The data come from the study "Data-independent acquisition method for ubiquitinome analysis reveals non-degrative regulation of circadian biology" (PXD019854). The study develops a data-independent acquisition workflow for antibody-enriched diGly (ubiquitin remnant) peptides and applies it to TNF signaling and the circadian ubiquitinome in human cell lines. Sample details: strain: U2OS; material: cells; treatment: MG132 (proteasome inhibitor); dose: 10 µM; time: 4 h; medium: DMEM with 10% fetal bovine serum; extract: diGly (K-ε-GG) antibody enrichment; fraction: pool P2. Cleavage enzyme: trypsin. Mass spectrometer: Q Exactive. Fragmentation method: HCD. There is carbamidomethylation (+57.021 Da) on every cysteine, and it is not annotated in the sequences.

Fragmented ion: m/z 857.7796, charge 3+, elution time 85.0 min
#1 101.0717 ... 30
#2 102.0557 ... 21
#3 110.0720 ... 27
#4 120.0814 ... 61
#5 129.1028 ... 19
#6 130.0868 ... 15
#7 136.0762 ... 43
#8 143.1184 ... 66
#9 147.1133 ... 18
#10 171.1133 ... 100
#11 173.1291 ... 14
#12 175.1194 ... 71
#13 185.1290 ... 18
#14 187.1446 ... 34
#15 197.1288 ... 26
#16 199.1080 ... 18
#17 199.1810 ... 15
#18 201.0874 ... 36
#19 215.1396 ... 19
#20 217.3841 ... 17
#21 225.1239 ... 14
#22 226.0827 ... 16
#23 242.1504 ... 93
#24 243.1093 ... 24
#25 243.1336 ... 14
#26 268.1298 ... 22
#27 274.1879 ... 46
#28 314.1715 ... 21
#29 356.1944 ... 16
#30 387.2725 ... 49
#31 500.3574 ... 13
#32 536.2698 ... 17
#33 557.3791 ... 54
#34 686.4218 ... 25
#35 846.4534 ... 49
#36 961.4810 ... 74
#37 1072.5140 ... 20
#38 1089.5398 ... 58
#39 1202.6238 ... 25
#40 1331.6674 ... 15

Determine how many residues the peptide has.
Residue count: 21.

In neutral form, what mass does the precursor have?
M = (m/z − 1.00728) × 3 = 2570.317 Da.

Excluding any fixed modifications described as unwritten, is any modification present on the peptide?
Affirmative: a diglycine remnant of ubiquitin on K5.

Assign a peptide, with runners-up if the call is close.
QNLSK(+114.04)EELIAELQDCEGLIVR
Estimated probability: 99%

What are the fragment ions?
171.1133 -> internal-GL, 242.1504 -> internal-LQ, 961.4810 -> y8, 175.1194 -> y1, 143.1184 -> internal-GL-CO, 1089.5398 -> y9, 557.3791 -> y5, 387.2725 -> y3, 846.4534 -> y7, 274.1879 -> y2, 201.0874 -> internal-AE, 101.0717 -> a1, 1202.6238 -> y10, 686.4218 -> y6, 243.1093 -> b2, 314.1715 -> internal-IAE, 102.0557 -> Imm-E, 1072.5140 -> y9-NH3, 215.1396 -> internal-EL-CO, 185.1290 -> internal-IA, 536.2698 -> y9-H2O++, 226.0827 -> b2-NH3, 356.1944 -> b3, 1331.6674 -> y11, 243.1336 -> internal-EL, 225.1239 -> internal-EL-H2O, 500.3574 -> y4